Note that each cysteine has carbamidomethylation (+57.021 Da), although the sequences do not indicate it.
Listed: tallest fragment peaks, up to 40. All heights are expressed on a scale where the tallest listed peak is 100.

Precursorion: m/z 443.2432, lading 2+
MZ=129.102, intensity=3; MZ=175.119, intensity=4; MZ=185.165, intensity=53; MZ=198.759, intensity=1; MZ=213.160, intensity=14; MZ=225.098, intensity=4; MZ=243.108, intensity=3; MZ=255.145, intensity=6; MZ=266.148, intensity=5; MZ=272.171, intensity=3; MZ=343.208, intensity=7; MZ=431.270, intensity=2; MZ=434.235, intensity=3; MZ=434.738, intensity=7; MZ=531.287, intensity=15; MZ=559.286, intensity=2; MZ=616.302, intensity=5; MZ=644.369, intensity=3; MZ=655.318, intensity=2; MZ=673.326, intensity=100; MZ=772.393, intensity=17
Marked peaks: y1 175.12, a2 185.17, b2 213.16, y2-NH3 255.15, y2 272.17, y3 343.21, precursor-H2O^2 434.24, y5 559.29, y6 616.30, y7-H2O 655.32, y7 673.33, y8 772.39
Sequence: IVGGSEAPR (very high, 99%)
Molecular formula: C37H64N12O13 | Theoretical neutral mass: 884.4716 Da | Explained intensity: 83% | Cleavages seen: 7 of 8 | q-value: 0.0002 | Neutral mass: 884.472 Da | Residues whose order the peaks leave open: S5-E6

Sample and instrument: For digestion, trypsin was used. Fragmentation type: HCD.